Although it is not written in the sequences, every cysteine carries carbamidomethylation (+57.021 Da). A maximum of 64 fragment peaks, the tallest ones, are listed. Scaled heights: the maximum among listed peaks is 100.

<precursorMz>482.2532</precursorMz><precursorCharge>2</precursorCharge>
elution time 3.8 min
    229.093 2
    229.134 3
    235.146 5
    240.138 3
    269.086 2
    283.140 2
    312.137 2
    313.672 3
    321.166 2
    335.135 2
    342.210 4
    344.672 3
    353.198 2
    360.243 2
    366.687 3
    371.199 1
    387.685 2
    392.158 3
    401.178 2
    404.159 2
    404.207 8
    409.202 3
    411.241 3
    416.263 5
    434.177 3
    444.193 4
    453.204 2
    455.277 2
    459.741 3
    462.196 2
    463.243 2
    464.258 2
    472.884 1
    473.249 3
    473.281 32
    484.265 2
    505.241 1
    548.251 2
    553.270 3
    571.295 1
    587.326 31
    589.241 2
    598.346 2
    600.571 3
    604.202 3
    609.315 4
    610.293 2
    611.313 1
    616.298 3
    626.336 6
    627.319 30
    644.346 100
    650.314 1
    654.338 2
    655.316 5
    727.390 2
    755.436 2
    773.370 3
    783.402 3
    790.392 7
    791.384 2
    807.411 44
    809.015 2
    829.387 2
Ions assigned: 644.346 [y7]; 807.411 [y8]; 473.281 [y5]; 587.326 [y6]; 627.319 [y7-NH3]; 404.207 [y8^2+]; 790.392 [y8-NH3]; 416.263 [y4]; 342.210 [y3-NH3]; 473.249 [precursor-H2O^2+]; 392.158 [int YGNG]; 335.135 [int YGN]; 229.093 [int GNG]; 548.251 [b6]
Possible identities:
  GVYGNGGLAR	99%
PTMs: none
Formula: C41H66N14O13
Precursor mass error: -1.6 ppm
Share of listed intensity explained: 69%
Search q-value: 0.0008
Organism: Acetivibrio thermocellus
Observed mass: 962.492 Da
Stretches of unproven order: G1-V2, G7-R10

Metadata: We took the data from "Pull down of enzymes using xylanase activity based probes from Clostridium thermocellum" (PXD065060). The origin of the sample is Acetivibrio thermocellus DSM 2360. Conditions of this sample: strain: DSM 2360; material: secretome; medium: MTC medium with cellobiose. Proteins were digested with trypsin. MS used: timsTOF HT.